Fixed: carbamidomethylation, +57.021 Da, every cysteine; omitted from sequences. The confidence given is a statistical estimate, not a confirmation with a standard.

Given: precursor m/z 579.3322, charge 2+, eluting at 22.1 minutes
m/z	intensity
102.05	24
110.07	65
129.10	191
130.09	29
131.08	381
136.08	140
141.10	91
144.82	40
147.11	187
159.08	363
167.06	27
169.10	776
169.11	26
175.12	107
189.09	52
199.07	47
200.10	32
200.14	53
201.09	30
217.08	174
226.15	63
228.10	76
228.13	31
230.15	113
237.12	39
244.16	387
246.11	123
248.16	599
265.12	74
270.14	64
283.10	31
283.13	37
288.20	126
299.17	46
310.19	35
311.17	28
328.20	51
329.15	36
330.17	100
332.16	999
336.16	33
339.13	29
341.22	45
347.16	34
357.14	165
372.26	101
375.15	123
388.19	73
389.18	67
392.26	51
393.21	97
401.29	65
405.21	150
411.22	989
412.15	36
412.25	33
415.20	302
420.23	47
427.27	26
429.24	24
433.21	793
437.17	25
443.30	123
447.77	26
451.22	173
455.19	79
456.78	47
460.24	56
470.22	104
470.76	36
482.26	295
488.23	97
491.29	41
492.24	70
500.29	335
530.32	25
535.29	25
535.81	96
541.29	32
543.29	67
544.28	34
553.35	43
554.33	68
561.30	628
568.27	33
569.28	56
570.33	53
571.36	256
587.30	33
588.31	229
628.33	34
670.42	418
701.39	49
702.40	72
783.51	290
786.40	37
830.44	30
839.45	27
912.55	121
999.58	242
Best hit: SASELVQAKPK (very strong)
Chemical formula: C50H88N14O17 | Theoretical neutral mass: 1156.6452 Da | Error: +4.0 ppm | Intensity explained: 37% | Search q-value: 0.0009 | Protein's organism: Marchantia polymorpha | Observed mass: 1156.650 Da | Residues the ladder does not order: none
Fragment annotation: y1 147.11, y2 244.16, y3 372.26, y4 443.30, y5 571.36, y6 670.42, y7 783.51, y7^2 392.26, y8 912.55, y8^2 456.78, y9 999.58, y9^2 500.29, y10^2 535.81, b2 159.08, b3 246.11, b4 375.15, b5 488.23, b6 587.30, b8 786.40, y1-H2O 129.10, y1-NH3 130.09, y2-H2O 226.15, y5-NH3 554.33, y8-H2O^2 447.77, y9-H2O^2 491.29, b3-H2O 228.10, b4-H2O 357.14, b5-H2O 470.22, a2 131.08, a4 347.16, a5 460.24, int VQA 299.17, int QAK 328.20, int SEL 330.17, int LVQ 341.22, int LVQA 412.25, int VQAK 427.27, int SELV 429.24, imm E 102.05

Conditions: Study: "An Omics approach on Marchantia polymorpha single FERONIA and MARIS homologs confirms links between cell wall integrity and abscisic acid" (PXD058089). Biological source: Marchantia polymorpha. Experimental condition: run type: fraction series; material: thallus with rhizoids; pooled conditions: Tak-1, Tak-2, Mpfer-1, Mpmri-1; extract: strong cation exchange fractionation; fraction: SCX fraction 5. The protein sample was treated with trypsin for digestion. The fragmentation method was HCD, and the measurements were made on Q Exactive Plus.